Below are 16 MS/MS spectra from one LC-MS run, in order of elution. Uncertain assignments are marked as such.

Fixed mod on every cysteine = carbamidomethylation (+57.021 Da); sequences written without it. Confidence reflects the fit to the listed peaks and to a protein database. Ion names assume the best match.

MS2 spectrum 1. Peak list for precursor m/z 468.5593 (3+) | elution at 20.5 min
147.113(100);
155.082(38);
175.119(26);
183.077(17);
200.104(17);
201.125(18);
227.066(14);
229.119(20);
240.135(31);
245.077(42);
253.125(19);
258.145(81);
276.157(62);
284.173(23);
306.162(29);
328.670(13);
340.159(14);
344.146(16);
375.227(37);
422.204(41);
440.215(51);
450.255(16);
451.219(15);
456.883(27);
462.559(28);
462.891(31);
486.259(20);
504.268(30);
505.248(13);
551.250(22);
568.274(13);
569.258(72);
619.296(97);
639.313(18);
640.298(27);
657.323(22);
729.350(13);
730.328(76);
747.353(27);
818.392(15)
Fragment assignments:
- 147.113: y1
- 276.157: y2
- 375.227: y3
- 504.268: y4
- 619.296: y5
- 747.353: y6
- 818.392: y7
- 200.104: b2
- 657.323: b6
- 258.145: y2-18
- 486.259: y4-18
- 729.350: y6-18
- 730.328: y6-17
- 183.077: b2-17
- 440.215: b4-17
- 568.274: b5-18
- 569.258: b5-17
- 639.313: b6-18
- 640.298: b6-17
- 462.559: p-18^3+
- 462.891: p-17^3+
- 201.125: EV-28 internal
- 227.066: DE-18 internal
- 229.119: EV internal
- 245.077: DE internal
- 344.146: DEV internal
ID: QAKEEAQDEVEK (0.99)
Theoretical neutral mass: 1402.6576 Da; Bonds covered: 8 of 11; Order not shown by the fragments: Q1-A2, K3-E5

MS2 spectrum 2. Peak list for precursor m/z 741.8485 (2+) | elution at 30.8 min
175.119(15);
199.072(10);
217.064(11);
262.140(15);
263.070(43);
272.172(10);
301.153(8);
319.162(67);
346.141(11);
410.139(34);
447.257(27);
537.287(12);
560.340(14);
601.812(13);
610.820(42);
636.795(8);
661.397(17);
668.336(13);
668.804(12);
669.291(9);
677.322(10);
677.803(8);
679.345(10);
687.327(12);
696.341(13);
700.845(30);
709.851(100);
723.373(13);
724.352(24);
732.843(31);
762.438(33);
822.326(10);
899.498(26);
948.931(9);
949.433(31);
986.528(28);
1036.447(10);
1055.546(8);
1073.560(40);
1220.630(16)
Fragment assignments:
- 262.140: y2
- 319.162: y3
- 447.257: y4
- 560.340: y5
- 661.397: y6
- 762.438: y7
- 899.498: y8
- 986.528: y9
- 1073.560: y10
- 537.287: y10^2+
- 1220.630: y11
- 610.820: y11^2+
- 668.336: y12^2+
- 263.070: b2
- 410.139: b3
- 1036.447: b9
- 668.804: b12^2+
- 301.153: y3-18
- 1055.546: y10-18
- 601.812: y11-18^2+
- 199.072: b2-64
- 346.141: b3-64
- 709.851: p-64^2+
- 732.843: p-18^2+
ID: M[+15.9949]DFSSHTTLKGDK (0.99)
Theoretical neutral mass: 1481.6820 Da; Bonds covered: 12 of 12; Order not shown by the fragments: none

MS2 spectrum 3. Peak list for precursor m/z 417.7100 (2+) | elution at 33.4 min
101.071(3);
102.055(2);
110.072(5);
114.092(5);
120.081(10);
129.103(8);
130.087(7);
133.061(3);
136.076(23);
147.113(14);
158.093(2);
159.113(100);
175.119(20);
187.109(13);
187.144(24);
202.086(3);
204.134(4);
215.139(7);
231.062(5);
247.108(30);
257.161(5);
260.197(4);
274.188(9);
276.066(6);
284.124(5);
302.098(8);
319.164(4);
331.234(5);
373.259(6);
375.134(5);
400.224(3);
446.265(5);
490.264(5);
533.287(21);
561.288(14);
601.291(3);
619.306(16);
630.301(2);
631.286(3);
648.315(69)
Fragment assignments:
- 175.119: y1
- 274.188: y2
- 373.259: y3
- 533.287: y4
- 648.315: y5
- 187.109: b2
- 158.093: y1-17
- 257.161: y2-17
- 630.301: y5-18
- 631.286: y5-17
- 284.124: b3-18
- 159.113: a2
- 276.066: DC internal
- 375.134: VDC internal
ID: SVDCVVR (0.99)
Theoretical neutral mass: 833.4065 Da; Bonds covered: 5 of 6; Order not shown by the fragments: S1-V2

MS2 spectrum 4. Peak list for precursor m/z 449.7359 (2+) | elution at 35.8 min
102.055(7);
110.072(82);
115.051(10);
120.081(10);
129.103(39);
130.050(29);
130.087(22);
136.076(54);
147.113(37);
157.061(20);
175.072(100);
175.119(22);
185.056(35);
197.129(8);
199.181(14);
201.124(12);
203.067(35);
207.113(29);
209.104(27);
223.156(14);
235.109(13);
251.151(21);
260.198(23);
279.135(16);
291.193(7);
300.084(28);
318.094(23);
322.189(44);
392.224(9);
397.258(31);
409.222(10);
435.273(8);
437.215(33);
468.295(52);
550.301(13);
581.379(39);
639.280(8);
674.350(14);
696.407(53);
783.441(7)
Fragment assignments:
- 147.113: y1
- 260.198: y2
- 397.258: y3
- 468.295: y4
- 581.379: y5
- 291.193: y5^2+
- 696.407: y6
- 783.441: y7
- 392.224: y7^2+
- 203.067: b2
- 318.094: b3
- 639.280: b6
- 129.103: y1-18
- 130.087: y1-17
- 185.056: b2-18
- 300.084: b3-18
- 175.072: a2
- 209.104: AH internal
- 223.156: HI-28 internal
- 251.151: HI internal
- 322.189: LAH internal
- 435.273: LAHI internal
- 437.215: DLAH internal
- 110.072: immonium H
ID: DSDLAHIK (0.99)
Theoretical neutral mass: 897.4556 Da; Bonds covered: 7 of 7; Order not shown by the fragments: none

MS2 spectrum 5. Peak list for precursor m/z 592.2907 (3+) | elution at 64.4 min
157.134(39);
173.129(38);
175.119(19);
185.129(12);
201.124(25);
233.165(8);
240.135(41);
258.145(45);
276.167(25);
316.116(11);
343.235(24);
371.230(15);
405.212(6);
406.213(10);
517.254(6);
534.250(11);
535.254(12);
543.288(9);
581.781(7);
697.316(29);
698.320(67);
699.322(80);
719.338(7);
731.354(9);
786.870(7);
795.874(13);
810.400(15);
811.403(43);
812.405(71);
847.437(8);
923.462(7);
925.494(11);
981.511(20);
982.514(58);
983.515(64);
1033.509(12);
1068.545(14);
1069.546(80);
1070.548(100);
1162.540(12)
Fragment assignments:
- 175.119: y1
- 719.338: y5
- 847.437: y6
- 1033.509: y8
- 517.254: y8^2+
- 1162.540: y9
- 581.781: y9^2+
- 731.354: y12^2+
- 795.874: y13^2+
- 185.129: b2
- 786.870: y13-18^2+
- 699.322: b13-17^2+
- 157.134: a2
- 316.116: EDA internal
ID: ALEDAIEGEKTEQWR (0.99)
Theoretical neutral mass: 1773.8533 Da; Bonds covered: 7 of 14; Order not shown by the fragments: A1-L2, D4-I6, G8-E9, T11-W14
Another precursor seems to contribute: ISGLIYEETR, 2+, precursor 590.81. Ions: b2 201.124, b3 258.145, y2 276.167, b4 371.230, y3 405.212, y4 534.250, y5 697.316, y6 810.400

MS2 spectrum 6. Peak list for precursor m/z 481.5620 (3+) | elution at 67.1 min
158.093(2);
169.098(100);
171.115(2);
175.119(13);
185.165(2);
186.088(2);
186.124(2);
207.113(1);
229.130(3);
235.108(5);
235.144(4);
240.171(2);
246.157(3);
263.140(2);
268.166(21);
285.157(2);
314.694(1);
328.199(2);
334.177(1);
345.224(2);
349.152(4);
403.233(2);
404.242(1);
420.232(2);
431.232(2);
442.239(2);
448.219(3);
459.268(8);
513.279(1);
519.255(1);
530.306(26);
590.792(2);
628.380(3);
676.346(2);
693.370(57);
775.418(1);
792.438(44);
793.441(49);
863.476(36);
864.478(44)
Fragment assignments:
- 175.119: y1
- 590.792: y9^2+
- 158.093: y1-17
- 235.108: a2
ID: DFFREPESPYR (0.60)

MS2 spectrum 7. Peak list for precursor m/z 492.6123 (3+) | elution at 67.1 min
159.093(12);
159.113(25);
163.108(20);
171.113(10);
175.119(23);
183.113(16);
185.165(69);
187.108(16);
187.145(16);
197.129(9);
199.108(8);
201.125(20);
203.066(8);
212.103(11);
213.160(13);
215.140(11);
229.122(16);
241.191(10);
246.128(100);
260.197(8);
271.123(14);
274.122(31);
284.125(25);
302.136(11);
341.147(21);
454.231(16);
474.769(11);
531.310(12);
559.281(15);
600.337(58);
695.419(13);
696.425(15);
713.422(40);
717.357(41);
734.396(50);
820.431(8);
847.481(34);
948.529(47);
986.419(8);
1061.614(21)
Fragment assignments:
- 734.396: y6
- 847.481: y7
- 948.529: y8
- 474.769: y8^2+
- 1061.614: y9
- 531.310: y9^2+
- 201.125: a2
- 284.125: DSV-18 internal
- 302.136: DSV internal
ID: IDSVLTLGNRPYK (0.90)
Theoretical neutral mass: 1474.8144 Da; Bonds covered: 4 of 12; Order not shown by the fragments: I1-V4, G8-K13

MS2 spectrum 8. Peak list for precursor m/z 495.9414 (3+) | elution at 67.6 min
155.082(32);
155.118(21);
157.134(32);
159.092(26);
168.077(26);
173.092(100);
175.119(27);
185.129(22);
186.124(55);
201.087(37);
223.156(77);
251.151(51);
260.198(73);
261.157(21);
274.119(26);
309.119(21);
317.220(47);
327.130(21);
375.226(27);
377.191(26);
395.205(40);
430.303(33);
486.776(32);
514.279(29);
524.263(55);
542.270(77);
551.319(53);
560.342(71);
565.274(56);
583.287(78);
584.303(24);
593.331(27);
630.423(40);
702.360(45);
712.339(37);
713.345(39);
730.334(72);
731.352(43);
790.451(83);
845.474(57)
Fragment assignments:
- 375.226: y3
- 560.342: y5
- 845.474: y8
- 251.151: b2
- 395.205: b4
- 542.270: b5
- 377.191: b4-18
- 524.263: b5-18
- 223.156: a2
- 514.279: a5
ID: HIGSFVDGIGKLDK (0.90)
Theoretical neutral mass: 1484.7987 Da; Bonds covered: 6 of 13; Order not shown by the fragments: H1-I2, G3-S4, D7-I9, G10-K11, L12-K14

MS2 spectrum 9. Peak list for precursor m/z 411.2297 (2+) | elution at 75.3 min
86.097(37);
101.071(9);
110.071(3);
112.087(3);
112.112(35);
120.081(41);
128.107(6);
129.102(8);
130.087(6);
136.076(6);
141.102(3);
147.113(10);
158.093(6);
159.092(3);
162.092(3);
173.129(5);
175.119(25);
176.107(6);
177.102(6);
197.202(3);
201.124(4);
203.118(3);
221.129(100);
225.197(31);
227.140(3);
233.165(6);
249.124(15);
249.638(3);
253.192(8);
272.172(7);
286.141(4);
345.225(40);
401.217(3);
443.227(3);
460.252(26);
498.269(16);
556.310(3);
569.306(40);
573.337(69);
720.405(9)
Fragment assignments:
- 175.119: y1
- 345.225: y3
- 460.252: y4
- 573.337: y5
- 720.405: y6
- 249.124: b2
- 158.093: y1-17
- 443.227: y4-17
- 556.310: y5-17
- 221.129: a2
- 286.141: LDG internal
- 86.097: immonium L/I
- 112.087: immonium R-17
- 120.081: immonium F
ID: TFLDGLR (0.99)
Theoretical neutral mass: 820.4443 Da; Bonds covered: 5 of 6; Order not shown by the fragments: G5-L6

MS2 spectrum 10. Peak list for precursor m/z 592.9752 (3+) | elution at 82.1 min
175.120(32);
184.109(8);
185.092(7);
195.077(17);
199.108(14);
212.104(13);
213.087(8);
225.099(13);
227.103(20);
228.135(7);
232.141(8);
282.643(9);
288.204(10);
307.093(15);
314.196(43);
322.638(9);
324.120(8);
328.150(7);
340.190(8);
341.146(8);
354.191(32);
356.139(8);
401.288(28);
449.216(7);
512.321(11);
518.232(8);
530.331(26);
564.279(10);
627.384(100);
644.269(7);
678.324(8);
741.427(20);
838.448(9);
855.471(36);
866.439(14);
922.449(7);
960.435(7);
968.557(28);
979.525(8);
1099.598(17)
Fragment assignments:
- 175.120: y1
- 288.204: y2
- 401.288: y3
- 530.331: y4
- 627.384: y5
- 314.196: y5^2+
- 741.427: y6
- 855.471: y7
- 968.557: y8
- 1099.598: y9
- 212.104: b2
- 341.146: b3
- 678.324: b6
- 922.449: b8
- 512.321: y4-18
- 838.448: y7-17
- 195.077: b2-17
- 324.120: b3-17
- 184.109: a2
- 199.108: PE-28 internal
- 225.099: SH internal
- 227.103: PE internal
- 228.135: LN internal
- 340.190: PEI internal
- 356.139: SHM internal
- 564.279: PEISH internal
ID: NPEISHMLNNPELLR (0.99)
Theoretical neutral mass: 1775.8989 Da; Bonds covered: 11 of 14; Order not shown by the fragments: N1-P2, I4-H6

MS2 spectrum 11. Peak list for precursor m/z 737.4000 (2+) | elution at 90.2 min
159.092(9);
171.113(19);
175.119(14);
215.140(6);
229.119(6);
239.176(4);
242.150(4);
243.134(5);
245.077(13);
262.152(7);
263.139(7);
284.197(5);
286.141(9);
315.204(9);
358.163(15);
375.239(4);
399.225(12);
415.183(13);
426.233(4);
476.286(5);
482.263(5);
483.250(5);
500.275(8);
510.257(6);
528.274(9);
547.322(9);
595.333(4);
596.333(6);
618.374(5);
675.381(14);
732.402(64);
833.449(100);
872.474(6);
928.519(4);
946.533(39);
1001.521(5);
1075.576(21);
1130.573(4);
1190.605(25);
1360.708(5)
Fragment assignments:
- 175.119: y1
- 262.152: y2
- 375.239: y3
- 476.286: y4
- 547.322: y5
- 675.381: y7
- 732.402: y8
- 833.449: y9
- 946.533: y10
- 1075.576: y11
- 1190.605: y12
- 1360.708: y14
- 171.113: b2
- 284.197: b3
- 399.225: b4
- 528.274: b5
- 928.519: y10-18
- 510.257: b5-18
- 500.275: a5
- 215.140: LT internal
- 229.119: LD internal
- 243.134: EL internal
- 245.077: DE internal
- 286.141: GLD internal
- 358.163: LDE internal
- 415.183: GLDE internal
ID: LGLDELTGGAATISR (0.99)
Theoretical neutral mass: 1472.7835 Da; Bonds covered: 13 of 14; Order not shown by the fragments: G9-A10

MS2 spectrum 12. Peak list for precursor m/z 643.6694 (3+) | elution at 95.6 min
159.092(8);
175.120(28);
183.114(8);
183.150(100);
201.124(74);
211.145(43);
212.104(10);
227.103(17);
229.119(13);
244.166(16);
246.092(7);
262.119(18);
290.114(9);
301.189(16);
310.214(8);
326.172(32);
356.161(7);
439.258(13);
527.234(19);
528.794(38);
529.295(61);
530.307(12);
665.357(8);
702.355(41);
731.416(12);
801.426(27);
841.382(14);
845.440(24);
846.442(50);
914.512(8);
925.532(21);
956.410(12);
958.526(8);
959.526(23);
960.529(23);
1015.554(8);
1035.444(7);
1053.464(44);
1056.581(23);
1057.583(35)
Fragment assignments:
- 175.120: y1
- 530.307: y5
- 702.355: y7
- 801.426: y8
- 914.512: y9
- 1015.554: y10
- 665.357: y13^2+
- 246.092: b2
ID: MNSVAPNLSTLVGDQVGAR (0.90)
Theoretical neutral mass: 1927.9786 Da; Bonds covered: 8 of 18; Order not shown by the fragments: M1-N2, S3-P6, N7-S9, G13-D14, Q15-A18
Another precursor seems to contribute: DLPIDNLDQLK, 2+, precursor 642.35. Ions: b2 229.119, b3 326.172, b4 439.258, y7 845.440, y8 958.526

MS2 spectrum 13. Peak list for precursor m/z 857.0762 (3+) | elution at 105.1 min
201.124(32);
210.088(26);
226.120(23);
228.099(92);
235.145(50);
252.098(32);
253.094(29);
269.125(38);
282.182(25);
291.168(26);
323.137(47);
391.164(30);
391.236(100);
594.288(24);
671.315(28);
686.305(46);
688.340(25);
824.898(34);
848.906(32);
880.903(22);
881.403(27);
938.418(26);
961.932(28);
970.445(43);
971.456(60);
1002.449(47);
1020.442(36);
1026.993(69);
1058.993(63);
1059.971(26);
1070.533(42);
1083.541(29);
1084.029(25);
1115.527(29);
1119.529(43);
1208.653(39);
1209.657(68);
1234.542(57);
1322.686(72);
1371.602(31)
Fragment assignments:
- 880.903: y14^2+
- 938.418: y15^2+
- 1002.449: y16^2+
- 1058.993: y17^2+
- 1115.527: y18^2+
- 269.125: b3
- 848.906: y14-64^2+
- 970.445: y16-64^2+
- 1026.993: y17-64^2+
- 252.098: b3-17
- 323.137: b4-17
- 881.403: y14^2+ isotope
ID: NGPALLQDVNFLDEM[+15.9949]SSFDRER (0.90)
Theoretical neutral mass: 2568.1915 Da; Bonds covered: 6 of 21; Order not shown by the fragments: N1-P3, V9-R22

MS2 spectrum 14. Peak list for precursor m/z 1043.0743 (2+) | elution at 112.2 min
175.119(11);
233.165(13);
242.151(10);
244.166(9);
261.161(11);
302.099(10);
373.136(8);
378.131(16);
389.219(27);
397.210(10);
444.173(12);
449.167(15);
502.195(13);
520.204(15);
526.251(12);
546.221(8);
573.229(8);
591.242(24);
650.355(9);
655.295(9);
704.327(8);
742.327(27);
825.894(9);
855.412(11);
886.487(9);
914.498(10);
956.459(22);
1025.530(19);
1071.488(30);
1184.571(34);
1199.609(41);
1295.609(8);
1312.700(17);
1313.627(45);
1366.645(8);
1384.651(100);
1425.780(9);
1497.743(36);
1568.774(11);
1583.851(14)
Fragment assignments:
- 650.355: y6
- 886.487: y8
- 1199.609: y11
- 1312.700: y12
- 1425.780: y13
- 1583.851: y15
- 261.161: b2
- 389.219: b3
- 233.165: a2
ID: FLQISAILPTDHVFGLGEK (0.90)
Theoretical neutral mass: 2084.1306 Da; Bonds covered: 8 of 18; Order not shown by the fragments: F1-L2, S5-A6, P9-D11, H12-V13, F14-K19

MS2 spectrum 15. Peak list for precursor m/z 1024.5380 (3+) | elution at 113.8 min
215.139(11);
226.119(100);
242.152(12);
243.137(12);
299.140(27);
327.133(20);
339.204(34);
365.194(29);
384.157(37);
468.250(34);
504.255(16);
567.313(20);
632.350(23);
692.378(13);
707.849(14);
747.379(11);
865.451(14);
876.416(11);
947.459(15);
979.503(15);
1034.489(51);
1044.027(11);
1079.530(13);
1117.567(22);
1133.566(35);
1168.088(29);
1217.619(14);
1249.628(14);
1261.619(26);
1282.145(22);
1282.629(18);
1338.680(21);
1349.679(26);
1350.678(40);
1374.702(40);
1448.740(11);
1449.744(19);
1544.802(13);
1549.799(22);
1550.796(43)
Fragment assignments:
- 504.255: y5
- 632.350: y6
- 747.379: y7
- 876.416: y8
- 947.459: y9
- 1034.489: y10
- 1133.566: y11
- 1261.619: y12
- 1374.702: y13
- 1544.802: y15
- 865.451: y17^2+
- 979.503: y19^2+
- 1044.027: y20^2+
- 1117.567: y21^2+
- 1168.088: y22^2+
- 1217.619: y23^2+
- 1282.145: y24^2+
- 1338.680: y25^2+
- 215.139: IE-28 internal
- 226.119: PQ internal
- 242.152: QI internal
- 243.137: IE internal
- 339.204: IPQ internal
- 468.250: PQIE internal
- 567.313: PQIEV internal
ID: GIPQIEVTFEIDANGILQVSAEDKGTGNR (0.90)
Theoretical neutral mass: 3070.5571 Da; Bonds covered: 18 of 28; Order not shown by the fragments: G1-Q4, I11-D12, A13-N14, G15-I16, G25-R29

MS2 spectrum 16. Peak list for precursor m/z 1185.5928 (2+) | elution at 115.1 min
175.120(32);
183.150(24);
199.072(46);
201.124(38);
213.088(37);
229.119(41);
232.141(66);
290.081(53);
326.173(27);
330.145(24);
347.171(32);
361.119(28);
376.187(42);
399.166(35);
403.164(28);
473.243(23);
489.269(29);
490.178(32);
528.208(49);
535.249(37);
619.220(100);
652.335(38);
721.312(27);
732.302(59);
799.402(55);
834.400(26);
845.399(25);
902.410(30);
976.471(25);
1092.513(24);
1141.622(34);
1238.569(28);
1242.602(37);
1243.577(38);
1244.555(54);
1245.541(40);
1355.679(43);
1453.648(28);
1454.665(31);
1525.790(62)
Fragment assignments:
- 489.269: y4
- 652.335: y5
- 799.402: y6
- 1242.602: y10
- 1355.679: y11
- 1525.790: y13
- 330.145: b3
- 490.178: b4
- 619.220: b5
- 732.302: b6
- 845.399: b7
- 902.410: b8
- 361.119: ACE internal
- 403.164: CEL internal
ID: [-17.0265]-QFACELLGLLDQSIFYDNLK (0.99)
Theoretical neutral mass: 2369.1613 Da; Bonds covered: 11 of 19; Order not shown by the fragments: Q1-A3, D11-I14, D17-K20

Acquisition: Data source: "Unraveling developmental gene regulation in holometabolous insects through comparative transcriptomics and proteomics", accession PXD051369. Sample organism: Bombyx mori. Sample conditions: material: whole animal; time: pupa, day 3 post-pupation; stage: pupa. The sample was digested using trypsin. Fragment spectra were generated by HCD and measured on Orbitrap Exploris 480.